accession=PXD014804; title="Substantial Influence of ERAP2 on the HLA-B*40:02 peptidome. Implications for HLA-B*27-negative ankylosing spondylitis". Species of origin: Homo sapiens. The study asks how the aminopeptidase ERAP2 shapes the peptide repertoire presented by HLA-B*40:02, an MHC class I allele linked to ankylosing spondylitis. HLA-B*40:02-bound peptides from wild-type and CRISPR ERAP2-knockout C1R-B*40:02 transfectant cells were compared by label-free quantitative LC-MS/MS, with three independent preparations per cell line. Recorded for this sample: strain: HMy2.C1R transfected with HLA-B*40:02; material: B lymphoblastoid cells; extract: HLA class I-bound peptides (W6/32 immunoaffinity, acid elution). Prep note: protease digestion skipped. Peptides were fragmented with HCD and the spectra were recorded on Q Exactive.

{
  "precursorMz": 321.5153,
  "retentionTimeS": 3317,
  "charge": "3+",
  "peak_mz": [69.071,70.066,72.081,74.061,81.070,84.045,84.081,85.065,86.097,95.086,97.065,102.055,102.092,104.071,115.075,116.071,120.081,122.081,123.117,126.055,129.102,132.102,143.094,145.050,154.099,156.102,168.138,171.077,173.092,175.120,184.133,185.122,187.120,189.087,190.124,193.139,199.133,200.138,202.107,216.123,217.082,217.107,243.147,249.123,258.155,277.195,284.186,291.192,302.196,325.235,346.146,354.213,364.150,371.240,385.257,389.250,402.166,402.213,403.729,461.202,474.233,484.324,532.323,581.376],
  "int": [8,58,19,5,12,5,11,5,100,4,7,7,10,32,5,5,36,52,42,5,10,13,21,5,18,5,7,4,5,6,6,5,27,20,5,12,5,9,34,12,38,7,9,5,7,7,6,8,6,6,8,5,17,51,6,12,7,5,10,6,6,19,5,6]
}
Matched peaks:
- 132.102: y1 +L
- 389.250: y3 +RT
- 217.082: b2 +SE
- 364.150: b3 +F
- 461.202: b4 +P
- 371.240: y3-H2O
- 484.324: y4-H2O
- 581.376: y5-H2O
- 291.192: y5-H2O 2+
- 189.087: a2
- 258.155: internal-RT
- 70.066: imm(P)
- 74.061: imm(T)
- 84.045: imm(E-H2O)
- 86.097: imm(L/I)
- 102.055: imm(E)
- 120.081: imm(F)
Best match: SEFPIRTL
Probability: 95%
Modified residues: none; Share of listed intensity explained: 45%; Bonds covered: 5 of 7; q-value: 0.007; From protein: Cytoskeleton-associated protein 5 (CKAP5, Q14008); Location: 1753-1760; Protein's organism: Homo sapiens; Residues whose order the peaks leave open: S1-E2, R6-T7